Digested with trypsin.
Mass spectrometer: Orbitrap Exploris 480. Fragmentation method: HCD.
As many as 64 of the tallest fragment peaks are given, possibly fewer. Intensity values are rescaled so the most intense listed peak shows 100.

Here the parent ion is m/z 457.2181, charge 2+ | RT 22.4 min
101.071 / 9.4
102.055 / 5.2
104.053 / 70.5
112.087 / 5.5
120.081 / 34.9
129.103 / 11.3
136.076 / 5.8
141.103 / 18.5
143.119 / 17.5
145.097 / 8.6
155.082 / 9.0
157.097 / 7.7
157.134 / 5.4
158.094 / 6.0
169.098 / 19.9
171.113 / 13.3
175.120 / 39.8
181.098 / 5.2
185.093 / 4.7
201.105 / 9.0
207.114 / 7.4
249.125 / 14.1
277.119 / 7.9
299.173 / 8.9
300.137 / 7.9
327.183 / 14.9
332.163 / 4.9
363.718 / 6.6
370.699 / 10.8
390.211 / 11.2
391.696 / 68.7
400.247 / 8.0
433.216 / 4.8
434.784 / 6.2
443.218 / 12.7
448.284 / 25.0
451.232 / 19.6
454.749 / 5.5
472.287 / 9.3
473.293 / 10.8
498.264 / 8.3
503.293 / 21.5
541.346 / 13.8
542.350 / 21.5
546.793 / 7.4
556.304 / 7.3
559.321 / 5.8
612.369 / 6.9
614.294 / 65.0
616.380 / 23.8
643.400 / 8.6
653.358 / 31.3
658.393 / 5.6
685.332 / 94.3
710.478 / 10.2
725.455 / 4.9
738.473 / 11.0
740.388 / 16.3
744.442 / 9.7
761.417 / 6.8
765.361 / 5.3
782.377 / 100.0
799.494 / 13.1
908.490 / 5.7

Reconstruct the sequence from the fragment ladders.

The neutral mass is 912.422 Da for the 2+ precursor at m/z 457.2181.

y series, read from the C-terminus, beginning at water plus a proton (19.018):
y1 175.120: +156.102 = R
y3 451.232: +276.112 = a gap that may be E + F (this step gives no order)
y4 614.294: +163.062 = Y
y5 685.332: +71.038 = A
y6 782.377: +97.045 = P
Last y -> MH+ (whole peptide): 131.05 = M

So far the sequence reads MPAY{276.112}R, with masses in place of the unread parts.

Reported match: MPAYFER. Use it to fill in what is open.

- FE: calculated 276.111, observed 276.112
Whole peptide: calculated 912.416 Da, measured 912.422.

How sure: confident, 99%
Fragment assignments:
immonium E: 102.055
immonium M: 104.053
immonium R-NH3: 112.087
immonium F: 120.081
immonium Y: 136.076
int(PA-CO): 141.103
y1-NH3+: 158.094
int(PA): 169.098
y1+: 175.120
a2+: 201.105
int(FE-CO): 249.125
int(FE): 277.119
b3+: 300.137
int(PAY): 332.163
y6++: 391.696
y3-H2O+: 433.216
y3+: 451.232
y4+: 614.294
y5+: 685.332
y6-NH3+: 765.361
y6+: 782.377